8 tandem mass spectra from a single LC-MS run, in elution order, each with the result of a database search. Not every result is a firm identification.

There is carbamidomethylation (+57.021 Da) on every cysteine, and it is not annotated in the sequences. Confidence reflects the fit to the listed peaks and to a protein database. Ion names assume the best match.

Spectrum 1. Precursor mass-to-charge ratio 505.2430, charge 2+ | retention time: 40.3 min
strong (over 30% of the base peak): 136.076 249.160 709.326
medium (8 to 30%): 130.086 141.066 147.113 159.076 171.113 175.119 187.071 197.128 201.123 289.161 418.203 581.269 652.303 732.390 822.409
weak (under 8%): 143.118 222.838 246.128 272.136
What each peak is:
| m/z | ion |
|---|---|
| 136.076 | imm(Y) |
| 159.076 | a2 |
| 175.119 | y1 |
| 187.071 | b2 |
| 418.203 | y4 |
| 581.269 | y5 |
| 709.326 | y6 |
| 822.409 | y7 |
Best candidate: GELQYDAGR with an M+1 precursor, near certain, 99%

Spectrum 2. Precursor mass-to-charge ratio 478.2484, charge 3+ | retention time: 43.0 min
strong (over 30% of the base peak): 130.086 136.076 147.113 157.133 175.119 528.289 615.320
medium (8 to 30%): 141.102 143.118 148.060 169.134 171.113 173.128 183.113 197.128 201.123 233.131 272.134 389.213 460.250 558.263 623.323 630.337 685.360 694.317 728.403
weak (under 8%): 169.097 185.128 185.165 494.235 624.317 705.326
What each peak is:
| m/z | ion |
|---|---|
| 175.119 | y1 |
| 272.134 | b2 |
| 528.289 | y4 |
| 558.263 | b5 |
| 615.320 | y5 |
| 705.326 | b6 |
| 728.403 | y6 |
Best candidate: RN[Deamidated]ANTFISPQQR, very likely, 85%; alternatively RNAN[Deamidated]TFISPQQR, long shot, 10%

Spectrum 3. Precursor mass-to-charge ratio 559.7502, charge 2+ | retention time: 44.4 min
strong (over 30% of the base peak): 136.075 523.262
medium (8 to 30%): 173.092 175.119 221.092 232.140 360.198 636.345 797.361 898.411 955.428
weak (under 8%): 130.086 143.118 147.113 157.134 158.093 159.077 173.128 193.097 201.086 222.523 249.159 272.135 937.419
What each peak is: nothing assigned
Best candidate: no reliable match

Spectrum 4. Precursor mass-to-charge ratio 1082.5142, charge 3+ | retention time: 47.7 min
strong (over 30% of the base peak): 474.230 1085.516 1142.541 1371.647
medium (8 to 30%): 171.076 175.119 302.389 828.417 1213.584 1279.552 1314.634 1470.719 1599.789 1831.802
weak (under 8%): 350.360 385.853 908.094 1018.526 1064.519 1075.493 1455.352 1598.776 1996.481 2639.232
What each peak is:
| m/z | ion |
|---|---|
| 171.076 | b2 |
| 175.119 | y1 |
| 474.230 | y4 |
| 828.417 | y8 |
| 1085.516 | y11 |
| 1142.541 | y12 |
| 1213.584 | y13 |
| 1279.552 | b14 |
| 1314.634 | y14 |
| 1371.647 | y15 |
| 1470.719 | y16 |
| 1598.776 | y18 |
| 1599.789 | y18 isotope |
Best candidate: GP[Oxidation]SGPP[Oxidation]GPDGNKGEP[Oxidation]GVVGAVGTAGP[Oxidation]SGPSGLP[Oxidation]GER, long shot, 25%; alternatively none of these, likely, 75%

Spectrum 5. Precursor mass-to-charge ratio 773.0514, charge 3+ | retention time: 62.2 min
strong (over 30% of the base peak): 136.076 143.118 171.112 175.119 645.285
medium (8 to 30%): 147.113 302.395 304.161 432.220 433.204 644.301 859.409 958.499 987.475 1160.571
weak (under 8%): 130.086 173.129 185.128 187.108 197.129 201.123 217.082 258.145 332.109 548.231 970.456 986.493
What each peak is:
| m/z | ion |
|---|---|
| 143.118 | a2 |
| 171.112 | b2 |
| 175.119 | y1 |
| 187.108 | VS internal |
| 217.082 | TD internal |
| 258.145 | b3 |
| 304.161 | y2 |
| 433.204 | y3 |
| 548.231 | y4 |
| 645.285 | y5 |
| 859.409 | y7 |
| 987.475 | y8 |
Best candidate: AVSNEIVRFPTDQLTPDQ[Deamidated]ER with an M+1 precursor, toss-up, 45%; alternatively AVSN[Deamidated]EIVRFPTDQLTPDQ[Deamidated]ER, toss-up, 40%; alternatively none of these, long shot, 15%

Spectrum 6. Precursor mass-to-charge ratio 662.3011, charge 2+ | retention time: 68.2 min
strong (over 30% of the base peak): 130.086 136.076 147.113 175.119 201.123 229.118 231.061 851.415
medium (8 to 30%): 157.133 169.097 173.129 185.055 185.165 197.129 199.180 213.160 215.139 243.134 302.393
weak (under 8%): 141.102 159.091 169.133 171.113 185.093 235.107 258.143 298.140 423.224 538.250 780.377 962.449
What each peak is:
| m/z | ion |
|---|---|
| 130.086 | y1-NH3 |
| 147.113 | y1 |
| 231.061 | b2 |
| 258.143 | y2-H2O |
| 423.224 | y3 |
| 538.250 | y4 |
| 780.377 | y6 |
| 851.415 | y7 |
| 962.449 | y8-H2O |
Best candidate: N[Deamidated]N[Deamidated]LEALEDFEK, near certain, 99%

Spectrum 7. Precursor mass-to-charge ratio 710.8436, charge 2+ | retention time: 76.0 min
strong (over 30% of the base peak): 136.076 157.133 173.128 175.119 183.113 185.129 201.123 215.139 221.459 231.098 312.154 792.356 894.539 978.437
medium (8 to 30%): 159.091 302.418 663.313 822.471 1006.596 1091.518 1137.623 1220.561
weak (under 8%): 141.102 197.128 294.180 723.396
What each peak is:
| m/z | ion |
|---|---|
| 159.091 | imm(W) |
| 173.128 | a2 |
| 175.119 | y1 |
| 183.113 | b2-H2O |
| 201.123 | b2 |
| 231.098 | TE internal |
| 312.154 | b3-H2O |
| 663.313 | y5 |
| 792.356 | y6 |
| 978.437 | y7 |
| 1091.518 | y8 |
| 1220.561 | y9 |
Best candidate: VTEIWQ[Deamidated]EVMQ[Deamidated]R, near certain, 99%

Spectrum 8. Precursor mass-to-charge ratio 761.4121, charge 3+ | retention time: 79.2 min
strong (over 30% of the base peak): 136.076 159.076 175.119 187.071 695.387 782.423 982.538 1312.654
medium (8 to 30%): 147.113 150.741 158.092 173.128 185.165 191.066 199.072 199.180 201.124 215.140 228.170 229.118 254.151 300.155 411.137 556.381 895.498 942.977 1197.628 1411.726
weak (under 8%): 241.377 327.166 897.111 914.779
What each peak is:
| m/z | ion |
|---|---|
| 136.076 | imm(Y) |
| 158.092 | y1-NH3 |
| 159.076 | a2 |
| 173.128 | LS-CO internal |
| 175.119 | y1 |
| 187.071 | b2 |
| 201.124 | LS internal |
| 228.170 | VK internal |
| 300.155 | b3 |
| 695.387 | y5 |
| 782.423 | y6 |
| 895.498 | y7 |
| 982.538 | y8 |
| 1197.628 | y10 |
Best candidate: DALSASVVKVNSQSLSPYLFR with an M+1 precursor, likely, 75%; alternatively DALSASVVKVN[Deamidated]SQSLSPYLFR, long shot, 15%

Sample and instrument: Origin (species): Homo sapiens. Sample details: material: archaeological dental calculus. Protein cleavage by trypsin. The peptides were measured on Q Exactive.